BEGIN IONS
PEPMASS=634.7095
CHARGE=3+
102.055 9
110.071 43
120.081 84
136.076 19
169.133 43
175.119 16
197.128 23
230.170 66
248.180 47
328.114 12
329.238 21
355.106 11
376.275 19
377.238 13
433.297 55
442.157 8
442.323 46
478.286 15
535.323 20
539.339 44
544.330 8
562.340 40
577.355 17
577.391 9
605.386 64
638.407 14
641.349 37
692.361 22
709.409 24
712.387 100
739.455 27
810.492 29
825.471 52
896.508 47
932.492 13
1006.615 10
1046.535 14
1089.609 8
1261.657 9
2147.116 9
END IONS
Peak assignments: 539.339 = y_2, 638.407 = y_3, 739.455 = y_4, 810.492 = y_5, 1006.615 = y_7, 478.286 = b_2, 641.349 = b_3, 712.387 = b_4, 825.471 = b_5, 896.508 = b_6, 169.133 = internal PV-CO, 197.128 = internal PV, 120.081 = imm F, 136.076 = imm Y, 230.170 = tag ion
Top hit: (tmt)-TFYALAPVATVK(tmt)Y
ID confidence: near certain, 98%
Mods: a TMT 6/10/11-plex tag on the N-terminus and a TMT 6/10/11-plex tag on K12 | Calculated mass: 1901.1068 Da | Precursor mass error: -0.1 ppm | Share of listed intensity explained: 52% | Protein: Gastric triacylglycerol lipase (LIPF, P07098) | Species: Homo sapiens | Neutral mass: 1901.107 Da | Order not shown by the fragments: T1-F2, P7-V8, K12-Y13

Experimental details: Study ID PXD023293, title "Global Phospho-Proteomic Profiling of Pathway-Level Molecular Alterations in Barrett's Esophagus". The sample under study is from Homo sapiens. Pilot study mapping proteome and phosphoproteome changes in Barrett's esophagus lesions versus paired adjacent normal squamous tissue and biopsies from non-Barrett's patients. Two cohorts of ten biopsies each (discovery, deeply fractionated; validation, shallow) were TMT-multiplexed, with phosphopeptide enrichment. The sample: material: esophageal biopsy; multiplexed: Barrett's esophagus, paired adjacent normal and non-Barrett's control biopsies. The protein sample was treated with trypsin for digestion. Instrument | Q Exactive HF-X. Multiply charged fragments may be listed at their singly charged m/z, since the data were charge-deconvoluted.